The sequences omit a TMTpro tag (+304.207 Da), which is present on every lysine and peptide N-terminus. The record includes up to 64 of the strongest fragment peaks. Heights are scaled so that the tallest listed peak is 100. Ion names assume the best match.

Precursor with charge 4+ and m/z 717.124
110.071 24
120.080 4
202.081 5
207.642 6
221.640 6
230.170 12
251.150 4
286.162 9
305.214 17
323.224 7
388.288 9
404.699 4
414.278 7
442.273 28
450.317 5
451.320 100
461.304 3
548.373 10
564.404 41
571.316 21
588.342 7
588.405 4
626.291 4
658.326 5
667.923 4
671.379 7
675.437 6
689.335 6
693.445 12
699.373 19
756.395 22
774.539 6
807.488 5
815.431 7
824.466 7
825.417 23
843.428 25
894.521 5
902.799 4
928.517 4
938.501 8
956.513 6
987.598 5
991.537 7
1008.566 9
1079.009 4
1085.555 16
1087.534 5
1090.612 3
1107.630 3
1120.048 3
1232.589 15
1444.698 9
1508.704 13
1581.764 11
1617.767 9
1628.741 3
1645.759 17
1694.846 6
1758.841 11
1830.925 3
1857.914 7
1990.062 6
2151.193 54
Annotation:
imm. H	110.071
imm. F	120.080
NS internal	202.081
b1^2	221.640
HL internal	251.150
b2^2	286.162
intact tag	305.214
a1	414.278
b1	442.273
y1	451.320
y2	564.404
b2	571.316
a3	671.379
y3-H2O	675.437
y3	693.445
b3	699.373
b4	756.395
y4	807.488
a5	815.431
b5-H2O	825.417
b5	843.428
y5	894.521
a6	928.517
b6-H2O	938.501
b6	956.513
y6-NH3	991.537
y6	1008.566
b7	1085.555
y7-NH3	1090.612
y7	1107.630
b8	1232.589
b10-CH4SO	1444.698
b10	1508.704
b11-CH4SO	1581.764
a11	1617.767
b11-NH3	1628.741
b11	1645.759
b12-CH4SO	1694.846
b12	1758.841
b13	1857.914
Putative peptide: HEQGSIEM[Oxidation]FEHLVNSNELK (almost certain, 99%)
Mods: oxidation on M8; Molecular formula: C112[13C]14H199N29[15N]4O40S; Monoisotopic mass: 2864.4624 Da; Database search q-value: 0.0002; Protein: Deoxynucleoside triphosphate triphosphohydrolase SAMHD1 (Samhd1, Q60710); Protein positions: 265-283; Precursor neutral mass: 2864.467 Da

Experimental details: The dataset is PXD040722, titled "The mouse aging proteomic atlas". In terms of species, the sample is from Mus musculus. The sample: strain: C57BL/6J; genotype: wild type; mixed in run: ages 6, 15, 24 and 30 months. Enzymatic digestion was performed using trypsin. Which instrument? Orbitrap Fusion Lumos.